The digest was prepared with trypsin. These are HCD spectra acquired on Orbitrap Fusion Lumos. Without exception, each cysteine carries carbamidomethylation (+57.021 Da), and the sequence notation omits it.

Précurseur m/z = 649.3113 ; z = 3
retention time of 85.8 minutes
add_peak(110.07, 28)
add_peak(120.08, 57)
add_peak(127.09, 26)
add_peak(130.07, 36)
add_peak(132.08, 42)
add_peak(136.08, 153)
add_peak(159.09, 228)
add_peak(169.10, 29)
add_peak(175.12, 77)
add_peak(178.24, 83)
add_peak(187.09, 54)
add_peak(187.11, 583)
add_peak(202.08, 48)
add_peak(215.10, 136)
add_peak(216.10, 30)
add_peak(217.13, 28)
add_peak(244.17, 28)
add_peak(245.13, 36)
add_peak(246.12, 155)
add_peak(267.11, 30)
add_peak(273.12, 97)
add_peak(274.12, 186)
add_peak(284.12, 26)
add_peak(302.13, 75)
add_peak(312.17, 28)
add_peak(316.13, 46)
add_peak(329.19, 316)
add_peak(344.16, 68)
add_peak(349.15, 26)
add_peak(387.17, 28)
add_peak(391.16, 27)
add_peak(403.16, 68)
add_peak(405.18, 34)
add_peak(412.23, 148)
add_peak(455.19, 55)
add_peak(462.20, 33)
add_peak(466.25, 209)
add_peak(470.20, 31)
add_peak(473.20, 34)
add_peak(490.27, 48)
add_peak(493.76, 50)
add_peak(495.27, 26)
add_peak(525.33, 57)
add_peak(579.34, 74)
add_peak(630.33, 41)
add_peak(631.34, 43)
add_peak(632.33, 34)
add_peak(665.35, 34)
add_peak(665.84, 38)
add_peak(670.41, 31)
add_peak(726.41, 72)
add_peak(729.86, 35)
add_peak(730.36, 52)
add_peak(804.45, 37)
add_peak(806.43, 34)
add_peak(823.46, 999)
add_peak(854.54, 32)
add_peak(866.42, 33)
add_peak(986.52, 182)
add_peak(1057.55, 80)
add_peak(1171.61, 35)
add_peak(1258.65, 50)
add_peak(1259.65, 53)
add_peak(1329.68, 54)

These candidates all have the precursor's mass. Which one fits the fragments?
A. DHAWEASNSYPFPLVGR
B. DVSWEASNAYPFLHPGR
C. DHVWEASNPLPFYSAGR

Answer: B
Compare the matched b and y ions: 1 for A, 17 for B and 2 for C.

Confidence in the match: almost certain, 99%
Fragment matches:
823.46 y7
187.11 a2
329.19 y3
159.09 W immonium
466.25 y4
274.12 int(SW)
986.52 y8
246.12 int(SW-CO)
136.08 Y immonium
412.23 y7^2
215.10 b2
273.12 int(ASN)
1057.55 y9
175.12 y1
302.13 b3
579.34 y5
726.41 y6
403.16 int(SWE)
344.16 int(ASNA)
120.08 F immonium
1329.68 y12
730.36 y13^2 13C
493.76 y8^2
202.08 int(SN)
316.13 int(WE)
245.13 int(PF)
1171.61 y10
729.86 y13^2
665.35 y12^2
806.43 y7-NH3
866.42 y15^2
470.20 b4-H2O
217.13 int(PF-CO)
387.17 int(WEA)
110.07 H immonium
312.17 y3-NH3
495.27 int(PFLH)
284.12 b3-H2O
349.15 int(NAY)